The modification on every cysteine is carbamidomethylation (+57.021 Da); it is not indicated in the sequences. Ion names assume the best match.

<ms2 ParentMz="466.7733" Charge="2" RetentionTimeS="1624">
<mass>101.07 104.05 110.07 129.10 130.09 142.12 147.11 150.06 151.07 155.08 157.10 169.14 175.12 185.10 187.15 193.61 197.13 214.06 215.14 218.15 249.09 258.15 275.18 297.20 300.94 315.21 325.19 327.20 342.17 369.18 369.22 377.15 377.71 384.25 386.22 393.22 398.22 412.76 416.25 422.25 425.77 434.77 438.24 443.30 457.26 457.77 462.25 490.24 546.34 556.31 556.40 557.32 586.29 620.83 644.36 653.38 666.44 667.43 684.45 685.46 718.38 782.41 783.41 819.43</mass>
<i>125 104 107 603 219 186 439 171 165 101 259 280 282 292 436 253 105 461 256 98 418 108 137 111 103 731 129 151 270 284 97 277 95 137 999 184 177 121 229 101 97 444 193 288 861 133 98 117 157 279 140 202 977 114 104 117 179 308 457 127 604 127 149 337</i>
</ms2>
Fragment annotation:
ion	m/z
y1 +K	147.11
y2 +A	218.15
y3 +P	315.21
y4 +K	443.30
y5 +I	556.40
y6 +Q	684.45
y7^2 +M[Oxidation]	416.25
b2 +TM[Oxidation]	249.09
b3 +Q	377.15
b4 +I	490.24
y1-H2O	129.10
y1-NH3	130.09
y3-H2O	297.20
y6-NH3	667.43
y7-CH4SO^2	384.25
b2-CH4SO	185.10
a4	462.25
parent-CH4SO^2	434.77
parent-H2O^2	457.77
imm. Q	101.07
imm. M	104.05
Top candidate: TM[Oxidation]QIKPAK
Confidence: firm, 99%
Runners-up: none
Calculated mass: 931.5161 Da | Share of listed intensity explained: 35% | Cleavages seen: 7 of 7 | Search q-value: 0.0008 | From protein: Polyribonucleotide nucleotidyltransferase (pnp, A0A1D2KHP7) | Residues: 561-568 | Species: Brochothrix thermosphacta | Observed mass: 931.532 Da | Specificity: one end was not made by the enzyme | Residues whose order the peaks leave open: none

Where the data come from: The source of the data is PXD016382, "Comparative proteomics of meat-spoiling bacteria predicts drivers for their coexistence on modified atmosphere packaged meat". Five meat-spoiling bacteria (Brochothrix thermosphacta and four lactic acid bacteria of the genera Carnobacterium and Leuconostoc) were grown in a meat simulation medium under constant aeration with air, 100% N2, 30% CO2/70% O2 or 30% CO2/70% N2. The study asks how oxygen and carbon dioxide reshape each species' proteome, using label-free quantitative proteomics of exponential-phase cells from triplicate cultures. Sample conditions: material: bacterial cells; medium: meat simulation medium; time: exponential growth phase. Protease: trypsin. Instrument: Q Exactive HF-X (fragmentation by HCD).